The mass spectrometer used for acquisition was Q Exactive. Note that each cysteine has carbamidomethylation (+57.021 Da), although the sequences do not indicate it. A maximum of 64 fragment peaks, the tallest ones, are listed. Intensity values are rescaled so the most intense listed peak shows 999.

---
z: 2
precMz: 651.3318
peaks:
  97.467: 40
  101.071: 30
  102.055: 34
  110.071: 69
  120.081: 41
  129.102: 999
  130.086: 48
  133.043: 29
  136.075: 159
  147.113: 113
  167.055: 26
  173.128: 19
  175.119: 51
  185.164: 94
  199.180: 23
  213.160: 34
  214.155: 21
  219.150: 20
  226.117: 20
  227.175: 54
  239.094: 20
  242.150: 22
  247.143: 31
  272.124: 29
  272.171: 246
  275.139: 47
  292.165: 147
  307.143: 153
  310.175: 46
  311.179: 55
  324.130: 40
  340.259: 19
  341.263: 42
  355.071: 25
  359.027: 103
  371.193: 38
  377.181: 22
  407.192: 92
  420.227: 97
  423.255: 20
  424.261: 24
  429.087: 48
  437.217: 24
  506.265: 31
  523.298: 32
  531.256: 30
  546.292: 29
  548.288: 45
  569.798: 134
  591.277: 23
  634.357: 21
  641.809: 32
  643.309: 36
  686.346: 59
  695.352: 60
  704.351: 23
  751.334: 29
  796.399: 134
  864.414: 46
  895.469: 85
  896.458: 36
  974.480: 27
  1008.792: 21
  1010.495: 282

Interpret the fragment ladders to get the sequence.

The neutral mass is 1300.649 Da for the 2+ precursor at m/z 651.3318.

y ions: C-terminus first, starting mass water plus a proton (19.018):
y1 147.113: +128.095 = K
y2 307.143: +160.030 = C(+57.02)
y3 420.227: +113.084 = L/I
y4 548.288: +128.061 = Q
y5 695.352: +147.064 = F
y6 796.399: +101.047 = T
y7 895.469: +99.070 = V
y8 1010.495: +115.026 = D
From the final y ion to the full peptide (MH+): 291.16 = maybe K + Y; order not shown

The b series is read from the N-terminus and starts from a proton (1.007):
b2 292.165: +291.158 = maybe K + Y; order not shown
b3 407.192: +115.027 = D
b4 506.265: +99.073 = V

These singly charged ions give only part of the sequence: (291.158 Da)DVTFQLCK. Read L as L or I.

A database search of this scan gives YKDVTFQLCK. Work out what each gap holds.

- YK: calculated 291.158, observed 291.158
Total: 1300.649 Da calculated, 1300.649 Da from the precursor.

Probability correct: 99%
Fragment matches: 101.071 [Q immonium], 120.081 [F immonium], 129.102 [y1-H2O+], 130.086 [y1-NH3+], 133.043 [C(cam) immonium], 136.075 [Y immonium], 147.113 [y1+], 275.139 [b2-NH3+], 292.165 [b2+], 307.143 [y2+], 377.181 [int TFQ], 407.192 [b3+], 420.227 [y3+], 506.265 [b4+], 531.256 [y4-NH3+], 548.288 [y4+], 569.798 [y9++], 695.352 [y5+], 796.399 [y6+], 895.469 [y7+], 896.458 [y7+ M+1], 1010.495 [y8+]